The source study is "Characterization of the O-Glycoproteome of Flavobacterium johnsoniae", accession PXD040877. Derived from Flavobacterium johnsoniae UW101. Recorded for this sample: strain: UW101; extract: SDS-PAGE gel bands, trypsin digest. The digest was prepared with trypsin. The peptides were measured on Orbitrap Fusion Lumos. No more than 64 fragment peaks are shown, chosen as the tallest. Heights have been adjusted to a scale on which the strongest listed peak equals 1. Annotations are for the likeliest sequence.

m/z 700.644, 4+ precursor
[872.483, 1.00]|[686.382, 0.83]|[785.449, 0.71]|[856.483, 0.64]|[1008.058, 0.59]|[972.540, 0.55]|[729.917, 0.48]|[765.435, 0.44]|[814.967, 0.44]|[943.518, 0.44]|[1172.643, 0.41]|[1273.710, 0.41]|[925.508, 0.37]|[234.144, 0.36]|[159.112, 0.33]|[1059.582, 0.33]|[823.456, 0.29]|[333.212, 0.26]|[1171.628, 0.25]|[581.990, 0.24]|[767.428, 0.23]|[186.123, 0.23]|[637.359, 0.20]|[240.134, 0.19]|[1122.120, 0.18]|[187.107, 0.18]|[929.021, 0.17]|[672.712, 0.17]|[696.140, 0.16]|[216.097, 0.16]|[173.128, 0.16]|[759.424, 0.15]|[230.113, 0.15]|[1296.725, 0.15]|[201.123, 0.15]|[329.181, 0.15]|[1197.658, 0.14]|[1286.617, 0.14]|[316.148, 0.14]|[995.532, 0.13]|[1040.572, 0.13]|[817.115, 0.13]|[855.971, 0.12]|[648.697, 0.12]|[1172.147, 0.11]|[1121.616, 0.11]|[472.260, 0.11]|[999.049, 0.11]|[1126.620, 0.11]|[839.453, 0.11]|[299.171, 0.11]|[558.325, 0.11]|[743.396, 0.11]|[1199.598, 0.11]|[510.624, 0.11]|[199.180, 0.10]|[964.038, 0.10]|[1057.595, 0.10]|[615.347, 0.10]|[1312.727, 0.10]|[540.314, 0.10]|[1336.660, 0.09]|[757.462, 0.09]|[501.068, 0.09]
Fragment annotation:
ion	m/z
y16++	872.483
b7	686.382
b8	785.449
b9	856.483
y19++	1008.058
y18++	972.540
y13++	729.917
y14++	765.435
y15++	814.967
b10	943.518
y12	1273.710
b10-H2O	925.508
y2	234.144
internal VS-CO	159.112
y10	1059.582
y3	333.212
b12	1171.628
y16+++	581.990
y12++	637.359
y22++ iso1	1122.120
internal VS	187.107
y17++	929.021
precursor-H2O++++	696.140
internal TN	216.097
internal SI-CO	173.128
y7	759.424
internal TGA	230.113
internal SI	201.123
internal TNL	329.181
internal SID	316.148
y18+++	648.697
y23++	1172.147
y22++	1121.616
b10++	472.260
y19-H2O++	999.049
b9-NH3	839.453
b6-H2O++	299.171
b5	558.325
y14+++	510.624
y20++	1057.595
b6	615.347
b5-H2O	540.314
Likeliest peptide: KTNLTGAVASIDVAK(+57.02)TIGSRPLTDVSK
Estimated probability: 90%
PTMs: carbamidomethylation on K15
Elemental formula: C120H211N35O41
Calculated monoisotopic mass: 2798.5502 Da
Bond coverage: 16 of 26
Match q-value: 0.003
Protein's organism: Flavobacterium johnsoniae
Measured neutral mass: 2798.547 Da
Order taken from the database: K1-L4, T16-I17, G18-R20, P21-D24, S26-K27